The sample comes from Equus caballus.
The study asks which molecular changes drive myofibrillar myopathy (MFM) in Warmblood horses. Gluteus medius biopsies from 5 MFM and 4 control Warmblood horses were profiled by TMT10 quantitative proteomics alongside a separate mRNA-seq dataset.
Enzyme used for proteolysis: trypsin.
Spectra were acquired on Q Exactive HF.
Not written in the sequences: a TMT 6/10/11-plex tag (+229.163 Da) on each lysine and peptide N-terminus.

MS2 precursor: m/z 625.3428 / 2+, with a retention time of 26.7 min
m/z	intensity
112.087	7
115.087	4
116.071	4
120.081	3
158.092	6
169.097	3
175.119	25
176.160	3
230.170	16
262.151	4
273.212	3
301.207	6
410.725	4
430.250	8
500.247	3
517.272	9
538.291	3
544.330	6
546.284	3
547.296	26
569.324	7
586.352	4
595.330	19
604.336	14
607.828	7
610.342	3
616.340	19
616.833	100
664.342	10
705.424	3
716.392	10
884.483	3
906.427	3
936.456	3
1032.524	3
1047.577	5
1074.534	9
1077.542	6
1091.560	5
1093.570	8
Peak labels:
175.119 y1
262.151 y2
517.272 y5
664.342 y6
410.725 y7(2+)
301.207 b1
430.250 b2
586.352 b3
538.291 b8(2+)
158.092 y1-NH3
500.247 y5-NH3
569.324 b3-NH3
716.392 b4-NH3
884.483 b6-NH3
273.212 a1
616.340 prec-H2O(2+)
616.833 prec-NH3(2+)
169.097 PA internal
112.087 R-NH3 immonium
120.081 F immonium
230.170 intact tag
Peptide: AERFPASSR [secure]
Mods: only the fixed ones
Elemental formula: C51[13C]4H89N16[15N]O16
Monoisotopic mass: 1248.6778 Da
Precursor error: -5.4 ppm
Explained intensity: 66%
Bonds covered: 6 of 8
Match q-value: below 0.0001
Protein's organism: Equus caballus
Measured neutral mass: 1248.671 Da
Residues whose order the peaks leave open: P5-S7